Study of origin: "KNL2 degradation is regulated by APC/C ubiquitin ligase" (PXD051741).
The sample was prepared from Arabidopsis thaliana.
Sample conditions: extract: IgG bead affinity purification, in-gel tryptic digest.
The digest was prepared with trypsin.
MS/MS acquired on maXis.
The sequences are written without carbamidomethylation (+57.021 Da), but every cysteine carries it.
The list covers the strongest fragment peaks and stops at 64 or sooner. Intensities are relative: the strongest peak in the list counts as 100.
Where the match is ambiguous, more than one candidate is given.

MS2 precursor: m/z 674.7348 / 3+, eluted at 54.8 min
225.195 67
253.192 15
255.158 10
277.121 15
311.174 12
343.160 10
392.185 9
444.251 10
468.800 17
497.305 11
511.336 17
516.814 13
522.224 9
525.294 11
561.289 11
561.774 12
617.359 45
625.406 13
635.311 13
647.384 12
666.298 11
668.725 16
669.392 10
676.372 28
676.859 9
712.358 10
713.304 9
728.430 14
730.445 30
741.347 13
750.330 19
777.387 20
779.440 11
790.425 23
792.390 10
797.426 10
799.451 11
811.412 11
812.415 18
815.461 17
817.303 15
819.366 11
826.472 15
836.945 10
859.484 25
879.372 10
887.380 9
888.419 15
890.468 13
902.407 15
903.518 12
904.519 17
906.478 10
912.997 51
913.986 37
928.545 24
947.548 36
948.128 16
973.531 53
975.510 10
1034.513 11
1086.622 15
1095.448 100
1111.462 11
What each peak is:
y8	973.53
y5	617.36
y17^2+	947.55
y6	730.45
y7	859.48
b9^2+	468.80
parent-18^3+	668.73
y9	1086.62
b6	625.41
b5	497.31
Proposed sequence: KPASIKPLTLNELTDLLR - fairly confident
Calculated monoisotopic mass: 2021.1885 Da
Explained intensity: 22%
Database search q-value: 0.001